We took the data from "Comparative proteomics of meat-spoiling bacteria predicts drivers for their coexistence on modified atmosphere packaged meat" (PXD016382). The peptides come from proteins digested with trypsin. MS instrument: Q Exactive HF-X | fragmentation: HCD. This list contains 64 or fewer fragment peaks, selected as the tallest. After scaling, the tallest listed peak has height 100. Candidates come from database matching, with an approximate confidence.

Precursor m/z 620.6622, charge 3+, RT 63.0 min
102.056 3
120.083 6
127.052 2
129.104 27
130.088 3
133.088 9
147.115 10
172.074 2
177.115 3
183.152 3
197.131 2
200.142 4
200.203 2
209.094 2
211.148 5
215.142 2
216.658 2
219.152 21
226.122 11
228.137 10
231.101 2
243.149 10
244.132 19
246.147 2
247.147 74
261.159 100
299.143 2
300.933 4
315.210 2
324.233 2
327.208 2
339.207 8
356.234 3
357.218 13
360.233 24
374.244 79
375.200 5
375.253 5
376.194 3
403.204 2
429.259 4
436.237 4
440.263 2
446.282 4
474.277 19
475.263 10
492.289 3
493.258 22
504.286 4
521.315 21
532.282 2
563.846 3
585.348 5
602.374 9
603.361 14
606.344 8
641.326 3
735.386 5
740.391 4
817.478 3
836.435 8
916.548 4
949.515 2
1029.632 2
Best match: GNPTLEAEVITELGGFGR (highly likely, 90%)
Modifications: none; Precursor mass error: +12.0 ppm; Explained intensity: 11%; Backbone bonds with an ion: 7 of 17; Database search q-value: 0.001; Residues whose order the peaks leave open: G1-N2, P3-V9, G15-R18
Identified fragments:
102.056,imm E
120.083,imm F
172.074,b2+
436.237,y4+
475.263,y9++
493.258,y5+
606.344,y6+
735.386,y7+
836.435,y8+
949.515,y9+
Likely co-fragmented peptide: LPIVTVLDELK [z=2] - y1+ 147.115, b2+ 211.148, b3+ 324.233, y7+ 817.478, y8+ 916.548, y9+ 1029.632